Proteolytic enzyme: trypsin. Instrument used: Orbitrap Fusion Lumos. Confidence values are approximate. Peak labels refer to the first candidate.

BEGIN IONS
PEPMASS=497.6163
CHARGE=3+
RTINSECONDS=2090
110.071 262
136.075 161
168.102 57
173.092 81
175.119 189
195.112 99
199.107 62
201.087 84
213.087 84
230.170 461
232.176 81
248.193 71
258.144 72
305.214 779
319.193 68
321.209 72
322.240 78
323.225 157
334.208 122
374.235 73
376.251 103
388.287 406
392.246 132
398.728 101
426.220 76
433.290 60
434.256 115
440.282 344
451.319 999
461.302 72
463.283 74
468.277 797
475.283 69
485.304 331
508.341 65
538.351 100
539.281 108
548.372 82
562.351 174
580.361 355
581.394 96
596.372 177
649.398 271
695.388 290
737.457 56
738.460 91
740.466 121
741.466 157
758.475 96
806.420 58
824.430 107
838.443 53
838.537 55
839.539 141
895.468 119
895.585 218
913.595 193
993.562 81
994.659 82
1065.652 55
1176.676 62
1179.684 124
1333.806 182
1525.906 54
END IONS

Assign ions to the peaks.
451.319 y1 +K(tmtpro); 580.361 y2 +E; 695.388 y3 +D; 824.430 y4 +E; 895.468 y5 +A; 596.372 b2 +YK(tmtpro); 334.208 b3(2+) +A; 398.728 b4(2+) +E; 562.351 y2-H2O; 806.420 y4-H2O; 649.398 b3-H2O; 136.075 immonium Y; 305.214 cleaved tag

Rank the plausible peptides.
YK(tmtpro)AEDEK(tmtpro)
Match probability: 99%

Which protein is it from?
Heat shock cognate 71 kDa protein (Hspa8, P63017), residues 525 to 531.

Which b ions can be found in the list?
b2, b3 and b4.

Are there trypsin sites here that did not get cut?
1 left uncut: after K2.